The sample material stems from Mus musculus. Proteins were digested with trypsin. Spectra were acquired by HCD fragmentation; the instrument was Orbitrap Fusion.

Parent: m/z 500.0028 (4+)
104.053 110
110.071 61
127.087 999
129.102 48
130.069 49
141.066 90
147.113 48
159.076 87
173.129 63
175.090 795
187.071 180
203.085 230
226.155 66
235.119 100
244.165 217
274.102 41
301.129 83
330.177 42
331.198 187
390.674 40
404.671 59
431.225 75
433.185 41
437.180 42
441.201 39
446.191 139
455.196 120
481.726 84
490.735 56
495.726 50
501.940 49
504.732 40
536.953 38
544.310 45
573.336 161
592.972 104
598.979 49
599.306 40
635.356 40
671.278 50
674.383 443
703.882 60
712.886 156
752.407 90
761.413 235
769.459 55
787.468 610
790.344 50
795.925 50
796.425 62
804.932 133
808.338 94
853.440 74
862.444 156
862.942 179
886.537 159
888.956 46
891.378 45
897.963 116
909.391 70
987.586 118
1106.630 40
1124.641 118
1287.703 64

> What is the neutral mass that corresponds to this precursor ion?
With 1.00728 as the proton mass, (m/z − 1.00728) × 4 = 1995.982 Da.

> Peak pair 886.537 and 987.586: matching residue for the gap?
gap=101.049; residue=threonine (T); residue mass=101.048

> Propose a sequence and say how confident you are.
1) AMADSPHYHTVLTK(+114.04)SPK (prob. 0.99)

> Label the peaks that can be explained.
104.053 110 Imm-M
110.071 61 Imm-H
127.087 999 n/a
129.102 48 y1-H2O
130.069 49 n/a
141.066 90 n/a
147.113 48 y1
159.076 87 internal AD-CO
173.129 63 n/a
175.090 795 a2
187.071 180 internal AD
203.085 230 b2
226.155 66 y2-H2O
235.119 100 internal PH
244.165 217 y2
274.102 41 internal ADS
301.129 83 internal HY
330.177 42 internal K(+114.04)S
331.198 187 y3
390.674 40 n/a
404.671 59 n/a
431.225 75 internal TK(+114.04)S
433.185 41 n/a
437.180 42 b8++
441.201 39 n/a
446.191 139 n/a
455.196 120 n/a
481.726 84 n/a
490.735 56 n/a
495.726 50 n/a
501.940 49 n/a
504.732 40 n/a
536.953 38 y13+++
544.310 45 internal LTK(+114.04)S
573.336 161 y4
592.972 104 n/a
598.979 49 y15+++
599.306 40 n/a
635.356 40 y10-H2O++
671.278 50 n/a
674.383 443 y5
703.882 60 y11-H2O++
712.886 156 y11++
752.407 90 y12-H2O++
761.413 235 y12++
769.459 55 y6-H2O
787.468 610 y6
790.344 50 n/a
795.925 50 y13-H2O++
796.425 62 y13-H2O++ isotope
804.932 133 y13++
808.338 94 n/a
853.440 74 y14-H2O++
862.444 156 y14++
862.942 179 y14++ isotope
886.537 159 y7
888.956 46 y15-H2O++
891.378 45 n/a
897.963 116 y15++
909.391 70 n/a
987.586 118 y8
1106.630 40 y9-H2O
1124.641 118 y9
1287.703 64 y10

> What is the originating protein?
Cystathionine beta-synthase (Cbs, Q91WT9), residues 56 to 72.

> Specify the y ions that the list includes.
y1, y2, y3, y4, y5, y6, y7, y8, y9, y10, y11, y12, y13, y14 and y15.